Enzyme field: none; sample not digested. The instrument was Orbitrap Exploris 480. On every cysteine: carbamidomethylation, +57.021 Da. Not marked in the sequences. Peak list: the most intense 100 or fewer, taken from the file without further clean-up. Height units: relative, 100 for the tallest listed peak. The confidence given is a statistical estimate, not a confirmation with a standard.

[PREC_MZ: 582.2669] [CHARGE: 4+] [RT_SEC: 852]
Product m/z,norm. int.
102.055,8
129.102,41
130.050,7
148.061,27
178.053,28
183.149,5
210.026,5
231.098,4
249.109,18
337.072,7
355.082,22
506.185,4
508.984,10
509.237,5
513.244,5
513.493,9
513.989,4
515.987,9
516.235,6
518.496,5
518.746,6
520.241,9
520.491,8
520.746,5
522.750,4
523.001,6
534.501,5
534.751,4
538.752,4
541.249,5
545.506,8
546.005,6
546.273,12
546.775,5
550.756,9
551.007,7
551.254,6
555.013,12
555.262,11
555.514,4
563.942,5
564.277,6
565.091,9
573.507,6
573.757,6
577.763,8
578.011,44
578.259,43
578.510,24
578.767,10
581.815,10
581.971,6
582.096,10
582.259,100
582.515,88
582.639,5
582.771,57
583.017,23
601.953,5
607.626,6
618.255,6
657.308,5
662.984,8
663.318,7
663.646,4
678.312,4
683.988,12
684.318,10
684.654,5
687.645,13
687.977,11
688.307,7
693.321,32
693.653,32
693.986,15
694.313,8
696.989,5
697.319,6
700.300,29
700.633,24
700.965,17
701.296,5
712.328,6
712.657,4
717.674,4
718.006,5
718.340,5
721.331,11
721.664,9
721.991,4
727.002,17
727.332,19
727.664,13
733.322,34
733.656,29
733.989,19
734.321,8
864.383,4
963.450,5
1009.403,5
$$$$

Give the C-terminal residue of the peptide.
The residue is glutamate (E).

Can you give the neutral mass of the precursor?
First m/z − 1.00728, then × 4: 2325.038 Da.

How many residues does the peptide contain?
Its length is 19 residues.

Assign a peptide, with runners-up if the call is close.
{"KVGTRCCTKPESERMPCTE": "high, 99%"}

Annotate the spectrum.
immonium E	102.055
y1-H2O+	130.050
y1+	148.061
y2-H2O+	231.098
y2+	249.109
y4+	506.185
b9++	546.273
b9++ isotope	546.775
b14+++	563.942
b14+++ isotope	564.277
prec-H2O++++	577.763
prec-NH3++++	578.011
prec-NH3++++ isotope	578.259
prec-NH3++++ 2nd isotope	578.510
prec-NH3++++ 3rd isotope	578.767
b15+++	607.626
y10++	618.255
b17+++	693.321
b17+++ isotope	693.653
b17+++ 2nd isotope	693.986
y17+++	700.300
y17+++ isotope	700.633
y17+++ 2nd isotope	700.965
y17+++ 3rd isotope	701.296
b18+++	727.002
b18+++ isotope	727.332
b18+++ 2nd isotope	727.664
y18+++	733.322
y18+++ isotope	733.656
y18+++ 2nd isotope	733.989
y18+++ 3rd isotope	734.321
b8+	963.450
y8+	1009.403

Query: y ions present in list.
y1, y2, y4, y8, y10, y17 and y18.